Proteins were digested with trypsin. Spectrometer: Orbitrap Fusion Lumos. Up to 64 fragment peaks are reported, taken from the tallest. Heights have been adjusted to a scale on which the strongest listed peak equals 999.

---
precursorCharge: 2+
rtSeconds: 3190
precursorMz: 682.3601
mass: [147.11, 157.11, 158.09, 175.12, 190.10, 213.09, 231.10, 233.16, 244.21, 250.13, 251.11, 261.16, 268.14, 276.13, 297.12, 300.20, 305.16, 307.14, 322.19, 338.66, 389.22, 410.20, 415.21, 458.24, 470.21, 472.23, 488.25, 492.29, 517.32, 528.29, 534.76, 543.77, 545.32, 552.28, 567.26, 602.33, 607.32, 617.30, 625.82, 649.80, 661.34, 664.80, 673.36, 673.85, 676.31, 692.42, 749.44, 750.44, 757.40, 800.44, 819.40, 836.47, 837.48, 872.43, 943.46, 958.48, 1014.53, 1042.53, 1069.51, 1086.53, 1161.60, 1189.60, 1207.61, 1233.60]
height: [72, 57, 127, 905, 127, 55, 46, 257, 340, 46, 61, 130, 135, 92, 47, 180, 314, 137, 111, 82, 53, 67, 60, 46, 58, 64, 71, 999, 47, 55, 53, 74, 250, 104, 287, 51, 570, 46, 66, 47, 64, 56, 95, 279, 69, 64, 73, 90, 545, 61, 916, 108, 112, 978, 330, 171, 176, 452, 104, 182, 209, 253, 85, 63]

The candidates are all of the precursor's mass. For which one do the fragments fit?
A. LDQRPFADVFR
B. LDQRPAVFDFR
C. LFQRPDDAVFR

LFQRPDDAVFR (C). How many b and y ions match? 9 for A, 5 for B and 18 for C.

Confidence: 99%
Annotation: 157.11 (y1-H2O), 158.09 (y1-NH3), 175.12 (y1), 213.09 (int. PD), 233.16 (a2), 261.16 (b2), 276.13 (int. FQ), 305.16 (y2-NH3), 322.19 (y2), 389.22 (b3), 410.20 (y7^2+), 472.23 (b8^2+), 488.25 (y8^2+), 492.29 (y4), 517.32 (a4), 528.29 (b4-NH3), 543.77 (y9-NH3^2+), 545.32 (b4), 552.28 (y9^2+), 607.32 (y5), 617.30 (y10-NH3^2+), 625.82 (y10^2+), 673.36 (p-H2O^2+), 673.85 (p-NH3^2+), 757.40 (b6), 819.40 (y7), 872.43 (b7), 943.46 (b8), 958.48 (y8-NH3), 1014.53 (a9), 1042.53 (b9), 1086.53 (y9-NH3), 1161.60 (a10), 1189.60 (b10), 1233.60 (y10-NH3)